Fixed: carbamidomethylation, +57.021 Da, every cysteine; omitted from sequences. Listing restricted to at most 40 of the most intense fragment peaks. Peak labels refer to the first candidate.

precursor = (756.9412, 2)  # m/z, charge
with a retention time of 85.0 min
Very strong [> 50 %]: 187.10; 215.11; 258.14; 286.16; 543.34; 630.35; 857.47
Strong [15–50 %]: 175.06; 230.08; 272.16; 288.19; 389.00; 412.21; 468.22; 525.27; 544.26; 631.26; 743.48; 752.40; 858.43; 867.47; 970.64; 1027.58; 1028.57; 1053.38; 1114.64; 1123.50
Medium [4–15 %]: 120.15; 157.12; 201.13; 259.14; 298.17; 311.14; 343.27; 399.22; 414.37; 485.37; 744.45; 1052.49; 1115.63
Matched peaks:
175.06: y1+ +R
288.19: y2+ +I
630.35: y6+
743.48: y7+ +L
857.47: y8+ +N
1027.58: y10+ +GI
1114.64: y11+ +S
215.11: b2+ +TI
286.16: b3+ +A
399.22: b4+ +L
157.12: y1-H2O+
468.22: b5-H2O+
752.40: b8-H2O+
187.10: a2+
258.14: a3+
525.27: b6-H2O+ or y5-H2O+
543.34: y5+ or b6+
970.64: y9+ or b10+
631.26: y6+ isotope
744.45: y7+ isotope
858.43: y8+ isotope
1028.57: y10+ isotope
1115.63: y11+ isotope
ID: TIALSGINLSPASIR 99%
Modifications: none | Theoretical neutral mass: 1511.8671 Da | Precursor mass error: +0.5 ppm | Share of listed intensity explained: 79% | Backbone bonds with an ion: 9 of 14 | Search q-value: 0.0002 | Source protein: Heat-inducible transcription repressor HrcA (hrcA, A0ABU5LUJ1) | Precursor neutral mass: 1511.868 Da

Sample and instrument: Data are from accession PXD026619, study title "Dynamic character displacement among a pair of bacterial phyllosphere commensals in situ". Species listed for the study: Rhizobium sp. Leaf68 and Sphingomonas sp. Leaf257. Cleaved with trypsin. Recorded with HCD fragmentation (instrument: Orbitrap Fusion). Expect fragment mass errors of up to 0.5 m/z.